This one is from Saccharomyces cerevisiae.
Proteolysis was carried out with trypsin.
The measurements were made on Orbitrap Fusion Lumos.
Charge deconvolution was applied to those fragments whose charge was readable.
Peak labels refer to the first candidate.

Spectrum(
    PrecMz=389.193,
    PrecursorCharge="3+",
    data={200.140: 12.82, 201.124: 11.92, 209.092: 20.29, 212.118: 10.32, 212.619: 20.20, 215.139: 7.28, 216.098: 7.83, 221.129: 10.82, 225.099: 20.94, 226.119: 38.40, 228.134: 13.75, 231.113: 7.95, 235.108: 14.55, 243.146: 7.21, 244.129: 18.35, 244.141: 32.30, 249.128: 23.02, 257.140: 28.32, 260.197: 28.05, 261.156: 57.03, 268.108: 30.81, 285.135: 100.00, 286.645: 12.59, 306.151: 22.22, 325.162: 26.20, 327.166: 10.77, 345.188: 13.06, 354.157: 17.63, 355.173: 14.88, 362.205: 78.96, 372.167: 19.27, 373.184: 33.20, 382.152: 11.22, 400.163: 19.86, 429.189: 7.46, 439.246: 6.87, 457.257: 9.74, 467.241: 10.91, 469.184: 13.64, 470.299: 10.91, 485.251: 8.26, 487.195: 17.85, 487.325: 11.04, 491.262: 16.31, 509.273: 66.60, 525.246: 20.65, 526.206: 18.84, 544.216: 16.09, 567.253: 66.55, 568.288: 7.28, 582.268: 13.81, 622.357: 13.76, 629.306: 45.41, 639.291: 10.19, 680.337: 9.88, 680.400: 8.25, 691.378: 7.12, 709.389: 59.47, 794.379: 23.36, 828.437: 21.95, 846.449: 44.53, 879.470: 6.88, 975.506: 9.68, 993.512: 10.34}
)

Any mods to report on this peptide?
Negative.

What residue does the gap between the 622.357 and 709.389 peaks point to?
The gap amounts to 87.032; the matching residue is serine (S) at residue mass 87.032.

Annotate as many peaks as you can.
243.146,y2-H2O
244.129,y2-NH3
261.156,y2
354.157,internal FHS-H2O
362.205,y3
372.167,internal FHS
400.163,internal DFH
485.251,internal FHSI
487.195,internal DFHS
491.262,y4-H2O
509.273,y4
526.206,b5-H2O
544.216,b5
622.357,y5
639.291,b6-H2O
691.378,y6-H2O
709.389,y6
828.437,y7-H2O
846.449,y7
975.506,y8-H2O
993.512,y8

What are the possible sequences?
GDFHSIFTNK
Confidence: very strong, 99%